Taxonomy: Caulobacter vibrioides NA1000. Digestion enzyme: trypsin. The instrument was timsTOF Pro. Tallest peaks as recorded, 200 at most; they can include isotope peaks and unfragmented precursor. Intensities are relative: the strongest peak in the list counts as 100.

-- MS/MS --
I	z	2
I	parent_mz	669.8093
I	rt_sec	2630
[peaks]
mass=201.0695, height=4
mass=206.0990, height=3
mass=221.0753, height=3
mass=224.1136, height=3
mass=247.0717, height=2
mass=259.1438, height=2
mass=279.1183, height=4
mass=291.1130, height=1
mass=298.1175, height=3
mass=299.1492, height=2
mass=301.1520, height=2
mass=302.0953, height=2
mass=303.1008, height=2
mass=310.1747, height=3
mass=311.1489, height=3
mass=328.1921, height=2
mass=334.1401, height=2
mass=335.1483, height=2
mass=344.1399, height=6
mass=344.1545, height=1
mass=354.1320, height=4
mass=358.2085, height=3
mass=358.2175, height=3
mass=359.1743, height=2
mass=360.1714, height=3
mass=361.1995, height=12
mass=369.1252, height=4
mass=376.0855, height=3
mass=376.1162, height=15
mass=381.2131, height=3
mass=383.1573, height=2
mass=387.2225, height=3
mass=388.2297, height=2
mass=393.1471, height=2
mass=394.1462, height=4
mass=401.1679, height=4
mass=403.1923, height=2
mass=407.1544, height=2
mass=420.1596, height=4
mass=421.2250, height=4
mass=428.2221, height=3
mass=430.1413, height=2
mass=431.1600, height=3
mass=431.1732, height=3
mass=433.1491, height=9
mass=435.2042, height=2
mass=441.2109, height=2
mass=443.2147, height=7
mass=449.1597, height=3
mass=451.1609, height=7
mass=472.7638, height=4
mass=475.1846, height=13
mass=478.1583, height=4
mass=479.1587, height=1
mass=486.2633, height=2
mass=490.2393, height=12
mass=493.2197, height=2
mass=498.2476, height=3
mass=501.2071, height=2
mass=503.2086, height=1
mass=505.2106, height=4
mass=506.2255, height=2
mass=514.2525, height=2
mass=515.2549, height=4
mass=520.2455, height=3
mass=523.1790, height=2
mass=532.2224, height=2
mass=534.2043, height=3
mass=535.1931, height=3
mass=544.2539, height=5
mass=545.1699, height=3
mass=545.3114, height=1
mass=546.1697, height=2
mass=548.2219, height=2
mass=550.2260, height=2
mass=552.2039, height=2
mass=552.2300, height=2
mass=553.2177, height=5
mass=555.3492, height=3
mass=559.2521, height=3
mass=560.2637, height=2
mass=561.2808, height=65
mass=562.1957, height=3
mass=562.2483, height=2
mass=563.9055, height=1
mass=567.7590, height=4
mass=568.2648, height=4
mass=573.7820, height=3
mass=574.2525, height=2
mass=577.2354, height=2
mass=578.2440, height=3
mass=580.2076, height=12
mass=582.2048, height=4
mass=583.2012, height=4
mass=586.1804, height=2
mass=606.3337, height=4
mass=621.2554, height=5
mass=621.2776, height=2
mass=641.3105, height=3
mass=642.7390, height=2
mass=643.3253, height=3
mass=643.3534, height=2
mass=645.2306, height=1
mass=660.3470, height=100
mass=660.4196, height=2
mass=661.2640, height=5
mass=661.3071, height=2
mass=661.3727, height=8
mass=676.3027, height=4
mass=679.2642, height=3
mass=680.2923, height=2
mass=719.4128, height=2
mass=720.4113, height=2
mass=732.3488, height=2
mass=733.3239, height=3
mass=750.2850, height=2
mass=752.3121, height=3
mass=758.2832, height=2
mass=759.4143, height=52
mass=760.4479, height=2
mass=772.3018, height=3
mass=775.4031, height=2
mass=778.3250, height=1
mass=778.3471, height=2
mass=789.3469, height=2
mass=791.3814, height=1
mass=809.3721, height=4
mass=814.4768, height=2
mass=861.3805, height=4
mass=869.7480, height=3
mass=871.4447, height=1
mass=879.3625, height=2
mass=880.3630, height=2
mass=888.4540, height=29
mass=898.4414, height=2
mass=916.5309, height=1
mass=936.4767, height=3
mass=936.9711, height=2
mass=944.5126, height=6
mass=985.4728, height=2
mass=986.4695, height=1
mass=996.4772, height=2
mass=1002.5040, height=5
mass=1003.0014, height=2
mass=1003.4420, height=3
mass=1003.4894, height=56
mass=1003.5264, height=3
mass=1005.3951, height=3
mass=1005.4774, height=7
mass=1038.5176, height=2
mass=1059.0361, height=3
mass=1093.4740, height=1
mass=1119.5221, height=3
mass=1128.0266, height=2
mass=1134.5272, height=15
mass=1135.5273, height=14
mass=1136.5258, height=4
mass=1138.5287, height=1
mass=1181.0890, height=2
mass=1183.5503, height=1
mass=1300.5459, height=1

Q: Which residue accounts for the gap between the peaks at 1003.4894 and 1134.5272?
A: A gap of 131.0378 fits methionine (M), residue mass 131.0405.

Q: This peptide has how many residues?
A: The peptide is 11 residues long.

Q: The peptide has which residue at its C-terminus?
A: R, arginine.

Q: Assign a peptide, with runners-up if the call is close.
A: GFMDEVVAEWR
Posterior probability: 99%

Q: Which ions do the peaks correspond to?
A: y2 (361.20), y3 (490.24), y4 (561.28), y5 (660.35), y6 (759.41), y7 (888.45), y8 (1003.49), y9 (1134.53), y9^2 (567.76), y10^2 (641.31), b4 (451.16), b5 (580.21), b6 (679.26), b7 (778.35), y4-17 (544.25), y5-17 (643.33), y7-17 (871.44), y8-18 (985.47), y9-17^2 (559.25), b4-18 (433.15), b5-18 (562.20), b6-18 (661.26), precursor-17^2 (661.31), internal FM (279.12), internal MDE (376.12), internal FMD (394.15), internal DEVV (443.21), internal MDEV (475.18), y9^2 iso1 (568.26), y8-18 iso1 (986.47), y9 iso1 (1135.53), y9 iso2 (1136.53)

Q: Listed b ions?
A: b4, b5, b6 and b7.

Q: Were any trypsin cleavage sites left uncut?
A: The peptide contains none.